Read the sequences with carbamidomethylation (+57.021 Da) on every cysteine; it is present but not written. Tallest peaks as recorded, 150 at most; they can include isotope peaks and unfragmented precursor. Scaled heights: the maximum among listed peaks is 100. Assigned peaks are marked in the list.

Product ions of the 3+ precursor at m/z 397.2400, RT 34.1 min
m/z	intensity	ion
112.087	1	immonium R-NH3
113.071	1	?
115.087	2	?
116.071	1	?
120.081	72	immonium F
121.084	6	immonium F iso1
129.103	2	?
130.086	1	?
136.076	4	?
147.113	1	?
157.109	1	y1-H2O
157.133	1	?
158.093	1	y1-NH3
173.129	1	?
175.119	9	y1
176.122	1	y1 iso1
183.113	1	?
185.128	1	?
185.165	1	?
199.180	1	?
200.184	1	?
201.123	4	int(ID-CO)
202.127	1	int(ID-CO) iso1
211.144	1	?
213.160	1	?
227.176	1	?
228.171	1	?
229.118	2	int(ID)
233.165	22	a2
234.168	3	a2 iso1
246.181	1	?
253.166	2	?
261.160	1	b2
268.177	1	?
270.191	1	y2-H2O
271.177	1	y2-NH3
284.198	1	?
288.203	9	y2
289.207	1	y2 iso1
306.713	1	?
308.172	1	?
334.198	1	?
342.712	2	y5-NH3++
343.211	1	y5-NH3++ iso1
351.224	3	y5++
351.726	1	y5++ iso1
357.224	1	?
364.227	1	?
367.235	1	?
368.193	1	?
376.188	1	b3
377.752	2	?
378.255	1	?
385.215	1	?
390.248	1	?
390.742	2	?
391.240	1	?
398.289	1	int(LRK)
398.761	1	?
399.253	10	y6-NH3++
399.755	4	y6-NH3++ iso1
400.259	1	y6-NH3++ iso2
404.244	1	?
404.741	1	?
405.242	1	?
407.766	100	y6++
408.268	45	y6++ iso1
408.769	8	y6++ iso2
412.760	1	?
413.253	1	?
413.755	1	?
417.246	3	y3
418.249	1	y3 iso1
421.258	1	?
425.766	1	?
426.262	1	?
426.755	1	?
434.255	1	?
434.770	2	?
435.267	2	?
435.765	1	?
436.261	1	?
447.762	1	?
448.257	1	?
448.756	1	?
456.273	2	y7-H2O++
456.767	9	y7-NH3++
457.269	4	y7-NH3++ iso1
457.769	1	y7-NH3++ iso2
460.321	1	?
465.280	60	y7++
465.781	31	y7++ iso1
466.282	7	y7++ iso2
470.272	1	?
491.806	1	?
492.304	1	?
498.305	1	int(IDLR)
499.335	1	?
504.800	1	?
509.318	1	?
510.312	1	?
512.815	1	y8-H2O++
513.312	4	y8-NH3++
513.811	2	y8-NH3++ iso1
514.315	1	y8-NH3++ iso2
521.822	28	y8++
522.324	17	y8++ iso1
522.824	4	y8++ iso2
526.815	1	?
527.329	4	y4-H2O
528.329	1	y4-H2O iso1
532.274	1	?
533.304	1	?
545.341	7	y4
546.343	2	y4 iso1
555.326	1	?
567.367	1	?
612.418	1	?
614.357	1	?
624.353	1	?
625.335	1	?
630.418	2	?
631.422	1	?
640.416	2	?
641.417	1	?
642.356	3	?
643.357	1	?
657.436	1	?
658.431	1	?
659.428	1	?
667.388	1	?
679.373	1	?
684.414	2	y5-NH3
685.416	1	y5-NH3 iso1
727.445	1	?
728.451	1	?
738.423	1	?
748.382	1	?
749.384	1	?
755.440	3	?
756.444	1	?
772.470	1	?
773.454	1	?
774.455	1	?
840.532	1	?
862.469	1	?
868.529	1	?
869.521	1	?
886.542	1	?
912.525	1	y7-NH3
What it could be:
* FIDLRKELR (99%)
Formula: C54H92N16O14
Theoretical neutral mass: 1188.6979 Da
Precursor error: +0.2 ppm
Observed mass: 1188.698 Da
Order not shown by the fragments: none

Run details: Sample conditions: run type: standard. Fragmentation used: HCD. These are synthetic peptides, not a digest.